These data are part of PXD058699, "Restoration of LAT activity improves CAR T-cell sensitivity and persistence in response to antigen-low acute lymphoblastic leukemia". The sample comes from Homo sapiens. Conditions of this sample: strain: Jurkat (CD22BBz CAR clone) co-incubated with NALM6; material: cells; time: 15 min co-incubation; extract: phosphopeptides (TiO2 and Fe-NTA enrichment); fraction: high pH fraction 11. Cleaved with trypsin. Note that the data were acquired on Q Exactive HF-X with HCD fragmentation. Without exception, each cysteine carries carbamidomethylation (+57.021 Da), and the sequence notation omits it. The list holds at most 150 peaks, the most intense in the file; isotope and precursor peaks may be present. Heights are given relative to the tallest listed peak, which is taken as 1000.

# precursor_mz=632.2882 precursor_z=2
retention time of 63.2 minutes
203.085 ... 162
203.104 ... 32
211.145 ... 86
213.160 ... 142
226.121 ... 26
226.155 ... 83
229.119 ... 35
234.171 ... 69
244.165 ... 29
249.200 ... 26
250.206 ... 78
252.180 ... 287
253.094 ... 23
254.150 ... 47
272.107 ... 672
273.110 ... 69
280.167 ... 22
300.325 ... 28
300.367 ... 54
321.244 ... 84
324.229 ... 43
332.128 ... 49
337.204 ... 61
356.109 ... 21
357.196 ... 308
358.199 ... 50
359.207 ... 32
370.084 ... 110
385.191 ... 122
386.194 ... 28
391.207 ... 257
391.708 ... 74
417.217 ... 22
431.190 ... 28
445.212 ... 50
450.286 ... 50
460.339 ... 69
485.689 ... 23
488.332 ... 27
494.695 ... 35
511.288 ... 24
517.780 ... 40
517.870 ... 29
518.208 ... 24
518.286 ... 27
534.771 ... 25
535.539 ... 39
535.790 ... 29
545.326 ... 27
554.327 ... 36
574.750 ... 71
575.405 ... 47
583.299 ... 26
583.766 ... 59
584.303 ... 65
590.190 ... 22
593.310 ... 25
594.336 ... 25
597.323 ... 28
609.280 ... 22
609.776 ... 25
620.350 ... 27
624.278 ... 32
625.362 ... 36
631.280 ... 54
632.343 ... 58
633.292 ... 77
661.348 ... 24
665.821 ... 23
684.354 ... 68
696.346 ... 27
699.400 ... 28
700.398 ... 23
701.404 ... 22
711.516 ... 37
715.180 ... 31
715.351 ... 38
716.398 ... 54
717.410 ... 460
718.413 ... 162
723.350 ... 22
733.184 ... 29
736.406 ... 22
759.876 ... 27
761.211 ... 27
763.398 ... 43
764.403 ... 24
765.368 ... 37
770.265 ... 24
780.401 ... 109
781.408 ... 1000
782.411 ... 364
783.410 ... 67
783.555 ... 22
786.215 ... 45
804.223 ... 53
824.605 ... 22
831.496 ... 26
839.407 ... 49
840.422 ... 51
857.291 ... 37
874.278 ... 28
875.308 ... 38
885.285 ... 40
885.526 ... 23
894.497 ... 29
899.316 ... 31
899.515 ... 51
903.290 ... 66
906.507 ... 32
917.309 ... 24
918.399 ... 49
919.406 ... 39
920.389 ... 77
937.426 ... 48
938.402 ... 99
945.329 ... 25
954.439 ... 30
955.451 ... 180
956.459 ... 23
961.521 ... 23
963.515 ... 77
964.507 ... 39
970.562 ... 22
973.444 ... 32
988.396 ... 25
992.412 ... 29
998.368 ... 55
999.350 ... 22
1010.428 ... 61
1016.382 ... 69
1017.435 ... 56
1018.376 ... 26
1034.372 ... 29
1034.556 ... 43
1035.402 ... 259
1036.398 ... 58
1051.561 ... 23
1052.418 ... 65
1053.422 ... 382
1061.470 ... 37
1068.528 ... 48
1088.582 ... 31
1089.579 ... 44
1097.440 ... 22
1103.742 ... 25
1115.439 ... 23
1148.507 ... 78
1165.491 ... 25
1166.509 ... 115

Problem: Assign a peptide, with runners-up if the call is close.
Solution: MAS[Phospho]IPSM[Oxidation]IGEK[Label:2H(4)]
Probability correct: 0.99

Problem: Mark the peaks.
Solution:
ion	m/z
y7	781.408
b3-H3PO4	272.107
y7-CH4SO	717.410
y7 iso1	782.411
y7²⁺	391.207
y7-CH4SO iso1	718.413
b2	203.085
b4-H3PO4	385.191
b3	370.084
y9-H3PO4	963.515
y7²⁺ iso1	391.708
b3-H3PO4 iso1	273.110
y6	684.354
y7 iso2	783.410
y3	337.204
internal PSM[Oxidation]IGE	631.280
internal IPSM[Oxidation]	445.212
y4	450.286
internal PSM[Oxidation]	332.128
y10-CH4SO	1068.528
y7-H2O	763.398
y10-H3PO4	1034.556
y10-H3PO4²⁺	517.780
y7-CH4SO²⁺	359.207
y8	894.497
y5	597.323
b4-H3PO4 iso1	386.194
y10-H3PO4²⁺ iso1	518.286
precursor-H3PO4²⁺	583.299
y7-H2O iso1	764.403

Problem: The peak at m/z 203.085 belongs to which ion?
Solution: m/z 203.085 corresponds to b2, i.e. the first 2 residues (MA), charge 1+.